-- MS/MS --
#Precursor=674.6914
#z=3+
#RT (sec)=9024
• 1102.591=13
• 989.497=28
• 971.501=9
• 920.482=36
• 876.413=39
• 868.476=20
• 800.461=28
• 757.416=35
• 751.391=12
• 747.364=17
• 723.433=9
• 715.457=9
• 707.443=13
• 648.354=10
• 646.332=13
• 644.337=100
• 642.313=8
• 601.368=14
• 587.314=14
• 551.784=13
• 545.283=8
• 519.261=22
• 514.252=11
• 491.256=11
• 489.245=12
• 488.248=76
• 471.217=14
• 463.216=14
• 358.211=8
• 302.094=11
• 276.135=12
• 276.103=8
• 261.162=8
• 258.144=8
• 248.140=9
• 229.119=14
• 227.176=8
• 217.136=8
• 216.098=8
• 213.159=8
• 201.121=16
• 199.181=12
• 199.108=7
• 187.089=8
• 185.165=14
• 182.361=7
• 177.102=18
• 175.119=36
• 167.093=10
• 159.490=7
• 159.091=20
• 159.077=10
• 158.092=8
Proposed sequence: (cam)-FASGVLDELLYLGVPSER 65%
Fragment ions: 158.092 -> y1-NH3 | 159.077 -> internal AS | 175.119 -> y1 | 177.102 -> a1 | 185.165 -> internal VL-CO | 199.181 -> internal LL-CO | 213.159 -> internal VL | 216.098 -> internal ASG | 227.176 -> internal LL | 229.119 -> internal LD | 248.140 -> a2 | 276.135 -> b2 | 471.217 -> y4-NH3 | 488.248 -> y4 | 519.261 -> b5 | 587.314 -> y5 | 644.337 -> y6 | 747.364 -> b7 | 757.416 -> y7 | 876.413 -> b8 | 920.482 -> y8 | 971.501 -> b9-H2O | 989.497 -> b9 | 1102.591 -> b10

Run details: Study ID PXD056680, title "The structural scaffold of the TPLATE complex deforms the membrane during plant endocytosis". Sampled organism(s): Arabidopsis thaliana. Peptides were produced with trypsin as the protease.